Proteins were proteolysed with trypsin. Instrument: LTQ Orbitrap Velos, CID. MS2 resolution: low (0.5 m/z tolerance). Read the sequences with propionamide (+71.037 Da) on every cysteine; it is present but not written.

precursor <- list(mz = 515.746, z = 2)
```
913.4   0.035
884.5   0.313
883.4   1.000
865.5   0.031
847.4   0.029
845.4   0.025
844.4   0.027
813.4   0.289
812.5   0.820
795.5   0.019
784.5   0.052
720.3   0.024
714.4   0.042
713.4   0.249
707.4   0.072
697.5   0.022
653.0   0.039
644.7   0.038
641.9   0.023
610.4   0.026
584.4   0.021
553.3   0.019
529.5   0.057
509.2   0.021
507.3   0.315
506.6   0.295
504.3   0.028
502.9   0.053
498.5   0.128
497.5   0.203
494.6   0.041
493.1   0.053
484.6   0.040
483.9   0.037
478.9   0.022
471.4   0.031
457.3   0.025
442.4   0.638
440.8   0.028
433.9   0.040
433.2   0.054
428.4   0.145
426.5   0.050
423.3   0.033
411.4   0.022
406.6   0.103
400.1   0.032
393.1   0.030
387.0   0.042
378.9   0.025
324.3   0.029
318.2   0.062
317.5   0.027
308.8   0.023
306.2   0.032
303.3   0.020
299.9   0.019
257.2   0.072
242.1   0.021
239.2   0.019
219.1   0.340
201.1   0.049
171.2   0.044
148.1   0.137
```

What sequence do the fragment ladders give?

The precursor at m/z 515.746, charge 2+, has a neutral mass of 1029.477 Da.

The y ions, taken from the C-terminus, build up from water plus a proton (19.018):
y1 148.1: +129.1 = E
y2 219.1: +71.0 = A
y3 318.2: +99.1 = V
y5 610.4: +292.2 = possibly E + Y
y6 707.4: +97.0 = P
y7 844.4: +137.0 = H
From the last y ion to the intact peptide (MH+): 186.1 = possibly W, or A + D, or E + G, or S + V

b series (read from the N-terminus; start 1.007, a proton):
b(n) 324.3: +323.3 = possibly H + W
b(n) 584.4: +260.1 = possibly E + M, or F + L/I, or L/I + M(+15.99), or P + Y
b(n) 713.4: +129.0 = E
b(n) 812.5: +99.1 = V
b(n) 883.4: +70.9 = A
From the last b ion to the whole peptide (MH+ - H2O): 129.1 = E

Given the precursor mass, the b ion at 584.4 and the y ion at 610.4 break bonds that are 163.3 apart: Y

Together the steps give <186.1>HPYEVAE, with each open stretch written as its mass.

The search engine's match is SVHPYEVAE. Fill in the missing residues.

186.1 = SV (calculated 186.100)
The whole peptide comes to 1029.477 Da, against 1029.477 measured.

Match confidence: firm
Interpreted peaks: 148.1 [y1], 201.1 [y2-H2O], 219.1 [y2], 306.2 [b3-H2O], 318.2 [y3], 324.3 [b3], 442.4 [b8^2+], 506.6 [prec-H2O^2+], 584.4 [b5], 610.4 [y5], 707.4 [y6], 713.4 [b6], 714.4 [b6 13C], 784.5 [a7], 812.5 [b7], 813.4 [b7 13C], 844.4 [y7], 865.5 [b8-H2O], 883.4 [b8], 884.5 [b8 13C]